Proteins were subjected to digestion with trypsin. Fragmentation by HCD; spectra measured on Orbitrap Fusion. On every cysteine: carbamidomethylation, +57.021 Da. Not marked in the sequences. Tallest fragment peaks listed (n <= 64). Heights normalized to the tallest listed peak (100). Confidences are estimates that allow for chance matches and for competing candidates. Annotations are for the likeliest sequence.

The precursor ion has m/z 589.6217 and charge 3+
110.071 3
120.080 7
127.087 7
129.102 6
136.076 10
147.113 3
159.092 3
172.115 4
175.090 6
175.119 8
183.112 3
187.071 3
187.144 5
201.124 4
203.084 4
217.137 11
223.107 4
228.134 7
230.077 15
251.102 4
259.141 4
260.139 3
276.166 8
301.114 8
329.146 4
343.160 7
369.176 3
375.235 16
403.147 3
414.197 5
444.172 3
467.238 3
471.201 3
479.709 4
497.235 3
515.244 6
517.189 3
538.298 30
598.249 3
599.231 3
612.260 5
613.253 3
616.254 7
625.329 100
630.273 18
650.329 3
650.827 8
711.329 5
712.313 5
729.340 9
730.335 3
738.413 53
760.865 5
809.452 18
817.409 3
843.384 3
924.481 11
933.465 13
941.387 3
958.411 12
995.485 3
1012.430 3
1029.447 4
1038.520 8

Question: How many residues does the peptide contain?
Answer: The peptide has 16 residues.

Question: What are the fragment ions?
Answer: {"y1": 175.119, "y2": 276.166, "y3": 375.235, "y4": 538.298, "y5": 625.329, "y6": 738.413, "y7": 809.452, "y8": 924.481, "y9": 1038.520, "b2": 228.134, "b3": 343.160, "b4": 414.197, "b5": 515.244, "b6": 630.273, "b7": 729.340, "b8": 843.384, "b9": 958.411, "b10": 1029.447, "y2-NH3": 259.141, "b5-H2O": 497.235, "b6-H2O": 612.260, "b7-H2O": 711.329, "b7-NH3": 712.313, "b9-NH3": 941.387, "b10-NH3": 1012.430, "LS-H2O internal": 183.112, "DA internal": 187.071, "LS internal": 201.124, "SY-CO internal": 223.107, "ND internal": 230.077, "SY internal": 251.102, "NDA internal": 301.114, "DVN internal": 329.146, "DATD internal": 403.147, "DVND internal": 444.172, "imm Y": 136.076}

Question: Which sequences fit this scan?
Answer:
1. INDATDVNDALSYVTR	99%

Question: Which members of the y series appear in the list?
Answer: y1, y2, y3, y4, y5, y6, y7, y8 and y9.